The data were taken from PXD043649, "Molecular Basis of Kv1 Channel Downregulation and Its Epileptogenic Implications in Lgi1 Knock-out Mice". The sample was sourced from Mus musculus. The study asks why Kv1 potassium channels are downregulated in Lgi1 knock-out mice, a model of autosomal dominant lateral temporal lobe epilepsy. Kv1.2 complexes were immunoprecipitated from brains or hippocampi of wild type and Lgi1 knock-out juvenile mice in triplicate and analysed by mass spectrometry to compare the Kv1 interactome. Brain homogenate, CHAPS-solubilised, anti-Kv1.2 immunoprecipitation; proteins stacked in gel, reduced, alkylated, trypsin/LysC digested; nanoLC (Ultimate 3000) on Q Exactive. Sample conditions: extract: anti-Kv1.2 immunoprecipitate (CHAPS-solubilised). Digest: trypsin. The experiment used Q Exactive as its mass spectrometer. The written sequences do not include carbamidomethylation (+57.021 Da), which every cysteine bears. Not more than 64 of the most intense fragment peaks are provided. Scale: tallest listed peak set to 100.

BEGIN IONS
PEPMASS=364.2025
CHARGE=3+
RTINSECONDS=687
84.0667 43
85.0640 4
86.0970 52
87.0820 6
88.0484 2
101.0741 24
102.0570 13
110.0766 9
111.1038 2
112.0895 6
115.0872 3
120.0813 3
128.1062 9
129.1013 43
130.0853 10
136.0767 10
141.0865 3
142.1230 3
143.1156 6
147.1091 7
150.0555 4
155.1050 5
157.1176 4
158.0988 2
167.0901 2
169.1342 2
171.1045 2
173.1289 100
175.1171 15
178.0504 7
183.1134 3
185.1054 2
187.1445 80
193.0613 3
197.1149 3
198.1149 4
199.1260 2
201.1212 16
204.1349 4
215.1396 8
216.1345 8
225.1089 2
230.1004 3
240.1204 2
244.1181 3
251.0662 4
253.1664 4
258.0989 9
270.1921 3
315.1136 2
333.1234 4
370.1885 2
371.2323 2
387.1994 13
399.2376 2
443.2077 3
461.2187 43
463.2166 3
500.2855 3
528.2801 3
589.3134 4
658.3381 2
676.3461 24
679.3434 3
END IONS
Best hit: TVTISKPCGK
Certainty: very strong, 99%
Modified residues: only the fixed ones | Chemical formula: C46H83N13O15S | Precursor mass error: +0.4 ppm | Share of listed intensity explained: 45% | Bonds covered: 5 of 9 | Observed mass: 1089.586 Da | Stretches of unproven order: T1-V2, T3-I4, P7-C8, G9-K10
Marked peaks: imm. L/I at 86.0970; y1-H2O at 129.1013; y1-NH3 at 130.0853; a2 at 173.1289; b2-H2O at 183.1134; b2 at 201.1212; y2 at 204.1349; internal PCG at 315.1136; y4-H2O at 443.2077; y4 at 461.2187; y5 at 589.3134; y6-H2O at 658.3381; y6 at 676.3461